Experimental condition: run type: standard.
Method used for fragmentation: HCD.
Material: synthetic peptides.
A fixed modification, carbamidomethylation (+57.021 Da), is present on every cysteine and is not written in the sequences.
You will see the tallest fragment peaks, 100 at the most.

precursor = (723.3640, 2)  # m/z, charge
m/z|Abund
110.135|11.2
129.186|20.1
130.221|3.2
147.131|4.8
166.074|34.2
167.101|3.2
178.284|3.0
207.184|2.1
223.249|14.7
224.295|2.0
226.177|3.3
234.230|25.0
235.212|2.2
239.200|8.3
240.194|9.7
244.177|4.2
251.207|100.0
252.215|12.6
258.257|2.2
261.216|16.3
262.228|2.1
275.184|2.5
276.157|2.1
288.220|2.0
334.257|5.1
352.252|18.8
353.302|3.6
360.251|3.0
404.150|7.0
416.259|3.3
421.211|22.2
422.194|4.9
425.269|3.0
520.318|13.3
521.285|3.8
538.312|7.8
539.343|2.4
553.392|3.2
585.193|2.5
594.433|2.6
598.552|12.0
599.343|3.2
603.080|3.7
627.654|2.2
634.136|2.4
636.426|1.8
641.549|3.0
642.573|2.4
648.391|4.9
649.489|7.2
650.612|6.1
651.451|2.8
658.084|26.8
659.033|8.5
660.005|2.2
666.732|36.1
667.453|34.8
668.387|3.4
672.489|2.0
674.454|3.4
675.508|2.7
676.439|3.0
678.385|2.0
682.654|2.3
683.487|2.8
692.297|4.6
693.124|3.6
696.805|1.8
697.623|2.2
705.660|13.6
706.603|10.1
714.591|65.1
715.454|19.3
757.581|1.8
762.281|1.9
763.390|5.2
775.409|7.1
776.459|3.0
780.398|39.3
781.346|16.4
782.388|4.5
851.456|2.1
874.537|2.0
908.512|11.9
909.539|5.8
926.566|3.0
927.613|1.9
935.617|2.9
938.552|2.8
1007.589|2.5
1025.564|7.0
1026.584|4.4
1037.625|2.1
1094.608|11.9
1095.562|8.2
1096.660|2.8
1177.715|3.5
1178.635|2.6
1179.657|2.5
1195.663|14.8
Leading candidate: IHTGEKPYVCNK
P(correct): 0.60
Also possible: none
Assignments: none made